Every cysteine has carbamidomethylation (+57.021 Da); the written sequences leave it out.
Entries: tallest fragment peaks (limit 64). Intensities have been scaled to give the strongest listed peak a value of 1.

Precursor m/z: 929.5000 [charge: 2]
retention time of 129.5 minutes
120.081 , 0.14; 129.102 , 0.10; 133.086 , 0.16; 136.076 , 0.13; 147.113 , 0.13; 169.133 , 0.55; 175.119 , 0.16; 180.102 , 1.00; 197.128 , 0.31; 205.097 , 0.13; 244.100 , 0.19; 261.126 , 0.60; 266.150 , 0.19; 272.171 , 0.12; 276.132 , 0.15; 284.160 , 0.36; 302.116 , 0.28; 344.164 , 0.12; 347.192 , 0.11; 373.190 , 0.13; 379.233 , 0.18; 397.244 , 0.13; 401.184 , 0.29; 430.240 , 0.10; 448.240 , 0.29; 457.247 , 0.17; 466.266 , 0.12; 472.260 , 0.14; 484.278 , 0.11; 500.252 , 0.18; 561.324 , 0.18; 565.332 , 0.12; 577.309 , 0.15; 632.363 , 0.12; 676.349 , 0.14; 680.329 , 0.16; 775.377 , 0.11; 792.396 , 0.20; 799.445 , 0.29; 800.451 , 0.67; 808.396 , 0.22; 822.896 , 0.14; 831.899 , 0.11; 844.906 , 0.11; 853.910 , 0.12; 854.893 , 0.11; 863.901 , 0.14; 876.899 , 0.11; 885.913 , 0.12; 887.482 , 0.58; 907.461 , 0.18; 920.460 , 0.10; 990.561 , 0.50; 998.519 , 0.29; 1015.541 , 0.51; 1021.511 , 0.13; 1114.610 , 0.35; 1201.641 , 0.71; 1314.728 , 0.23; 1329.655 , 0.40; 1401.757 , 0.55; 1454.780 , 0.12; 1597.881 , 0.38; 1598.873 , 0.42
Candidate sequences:
  LM[Oxidation]PVSLSVQSPAALTAEK [0.99]
Mods: oxidation on M2; Error: -3.4 ppm; Cleavages seen: 13 of 17; Protein match: Protein HIRA (HIRA, P54198); Species: Homo sapiens
Annotation:
mz,ion
129.102,y1-H2O
147.113,y1
197.128,b2-CH4SO
261.126,b2
266.150,PVS-H2O internal
284.160,PVS internal
344.164,M[Oxidation]PV internal
347.192,y3
397.244,PVSL internal
448.240,y4
457.247,b4
484.278,PVSLS internal
561.324,y5
632.363,y6
799.445,y16^2+
800.451,y8
887.482,y9
998.519,y10-NH3
1015.541,y10
1114.610,y11
1201.641,y12
1314.728,y13
1401.757,y14
1597.881,y16
1598.873,y16 13C

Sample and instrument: Sample species: Homo sapiens. Recorded for this sample: run type: fraction series; strain: HEK293; material: cells; dose: 250 µg peptide; fraction: 05. The enzyme used for digestion was trypsin. The fragmentation method was HCD.